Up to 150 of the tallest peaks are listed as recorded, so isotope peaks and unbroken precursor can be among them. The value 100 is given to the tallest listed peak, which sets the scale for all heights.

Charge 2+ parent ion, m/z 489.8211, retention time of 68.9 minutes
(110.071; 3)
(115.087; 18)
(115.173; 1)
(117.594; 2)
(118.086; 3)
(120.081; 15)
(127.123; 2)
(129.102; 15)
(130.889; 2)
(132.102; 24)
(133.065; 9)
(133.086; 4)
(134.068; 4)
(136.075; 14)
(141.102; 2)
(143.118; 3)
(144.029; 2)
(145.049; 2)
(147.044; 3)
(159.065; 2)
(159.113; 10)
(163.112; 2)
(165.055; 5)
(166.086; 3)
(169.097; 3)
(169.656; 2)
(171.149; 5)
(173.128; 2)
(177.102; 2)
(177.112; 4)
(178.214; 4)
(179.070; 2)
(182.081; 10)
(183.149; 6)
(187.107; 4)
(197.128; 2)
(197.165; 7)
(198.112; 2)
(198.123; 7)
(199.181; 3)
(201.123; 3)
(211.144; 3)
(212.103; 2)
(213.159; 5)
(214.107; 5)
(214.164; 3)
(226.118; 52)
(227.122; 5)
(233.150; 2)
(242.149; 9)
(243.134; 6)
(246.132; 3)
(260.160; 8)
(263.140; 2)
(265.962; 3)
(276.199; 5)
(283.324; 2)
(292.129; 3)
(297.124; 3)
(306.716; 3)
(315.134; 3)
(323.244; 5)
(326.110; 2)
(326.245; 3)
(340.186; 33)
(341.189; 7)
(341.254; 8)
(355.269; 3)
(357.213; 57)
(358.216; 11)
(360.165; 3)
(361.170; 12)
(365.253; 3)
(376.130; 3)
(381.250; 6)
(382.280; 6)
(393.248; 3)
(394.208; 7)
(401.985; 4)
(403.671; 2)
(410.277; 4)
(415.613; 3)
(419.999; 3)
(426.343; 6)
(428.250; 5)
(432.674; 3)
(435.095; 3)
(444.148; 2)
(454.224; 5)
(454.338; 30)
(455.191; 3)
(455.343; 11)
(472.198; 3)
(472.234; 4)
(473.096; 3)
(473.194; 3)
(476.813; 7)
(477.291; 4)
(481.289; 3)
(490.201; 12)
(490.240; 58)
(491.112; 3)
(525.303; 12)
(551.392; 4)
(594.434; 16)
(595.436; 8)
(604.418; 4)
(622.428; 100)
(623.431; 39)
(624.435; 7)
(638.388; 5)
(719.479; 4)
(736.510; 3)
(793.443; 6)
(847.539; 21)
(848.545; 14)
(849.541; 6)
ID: KLVLPAPQI
Posterior probability: 99%
Molecular formula: C47H83N11O11; Calculated monoisotopic mass: 977.6274 Da; Error: +0.3 ppm; Intensity explained: 59%; Bonds covered: 6 of 8; Taxon: Homo sapiens; Neutral mass: 977.628 Da
Explained peaks: y1 at 132.102, y2 at 260.160, y3 at 357.213, y4 at 428.250, y5 at 525.303, y6 at 638.388, b3 at 341.254, b4 at 454.338, b5 at 551.392, b5²⁺ at 276.199, b6 at 622.428, b7 at 719.479, b8 at 847.539, y2-H2O at 242.149, y2-NH3 at 243.134, y3-NH3 at 340.186, b3-H2O at 323.244, b6-H2O at 604.418, a4 at 426.343, a6 at 594.434, int(PA-CO) at 141.102, int(PA) at 169.097, int(LP-CO) at 183.149, int(PQ-CO) at 198.123, int(LP) at 211.144, int(LV) at 213.159, int(PQ) at 226.118, int(LVL) at 326.245, int(VLPA) at 381.250, int(PAPQ) at 394.208, int(PQ) iso1 at 227.122, y3-NH3 iso1 at 341.189, y3 iso1 at 358.216, b4 iso1 at 455.343, a6 iso1 at 595.436, b6 iso1 at 623.431, b6 iso2 at 624.435, b8 iso1 at 848.545, b8 iso2 at 849.541

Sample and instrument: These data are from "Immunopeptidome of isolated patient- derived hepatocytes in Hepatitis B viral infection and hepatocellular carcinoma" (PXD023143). The biological source of the sample is Homo sapiens. Enzyme field: none; sample not digested. Run on Orbitrap Fusion Lumos, fragmented with HCD.